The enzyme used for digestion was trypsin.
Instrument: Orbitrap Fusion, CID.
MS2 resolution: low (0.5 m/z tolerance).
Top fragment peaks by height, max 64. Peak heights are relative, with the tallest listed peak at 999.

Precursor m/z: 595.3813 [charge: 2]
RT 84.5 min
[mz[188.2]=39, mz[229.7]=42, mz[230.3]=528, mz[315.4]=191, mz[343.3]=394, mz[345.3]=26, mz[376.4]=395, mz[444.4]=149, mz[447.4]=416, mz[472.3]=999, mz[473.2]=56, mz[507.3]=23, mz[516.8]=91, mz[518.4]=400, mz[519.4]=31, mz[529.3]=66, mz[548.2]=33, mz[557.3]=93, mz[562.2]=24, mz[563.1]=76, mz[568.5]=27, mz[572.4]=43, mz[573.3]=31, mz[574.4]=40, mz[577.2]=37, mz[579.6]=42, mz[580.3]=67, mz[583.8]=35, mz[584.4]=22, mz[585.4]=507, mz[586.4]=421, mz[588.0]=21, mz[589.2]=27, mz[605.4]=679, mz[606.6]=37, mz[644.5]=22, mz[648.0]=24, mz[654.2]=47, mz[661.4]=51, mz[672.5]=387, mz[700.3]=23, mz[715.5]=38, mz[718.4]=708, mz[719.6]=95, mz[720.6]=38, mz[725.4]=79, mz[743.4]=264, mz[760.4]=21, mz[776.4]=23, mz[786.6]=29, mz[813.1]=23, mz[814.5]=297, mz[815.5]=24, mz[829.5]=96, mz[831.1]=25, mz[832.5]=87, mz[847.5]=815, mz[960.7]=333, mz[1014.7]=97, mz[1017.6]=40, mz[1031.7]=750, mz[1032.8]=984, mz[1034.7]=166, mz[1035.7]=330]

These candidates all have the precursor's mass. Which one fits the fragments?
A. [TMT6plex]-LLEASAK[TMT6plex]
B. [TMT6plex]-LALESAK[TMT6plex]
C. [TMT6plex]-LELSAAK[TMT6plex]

Answer: C, [TMT6plex]-LELSAAK[TMT6plex]. Matched b and y ions stand at 8 for A, 7 for B and 12 for C.

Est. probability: 99%
Marked peaks:
376.4	y1 +K[TMT6plex]
447.4	y2 +A
518.4	y3 +A
605.4	y4 +S
718.4	y5 +L
847.5	y6 +E
343.3	b1 +[TMT6plex]-L
472.3	b2 +E
585.4	b3 +L
672.5	b4 +S
743.4	b5 +A
814.5	b6 +A
829.5	y6-18
725.4	b5-18
315.4	a1
444.4	a2
557.3	a3
644.5	a4
715.5	a5
473.2	b2 isotope
519.4	y3 isotope
719.6	y5 isotope
815.5	b6 isotope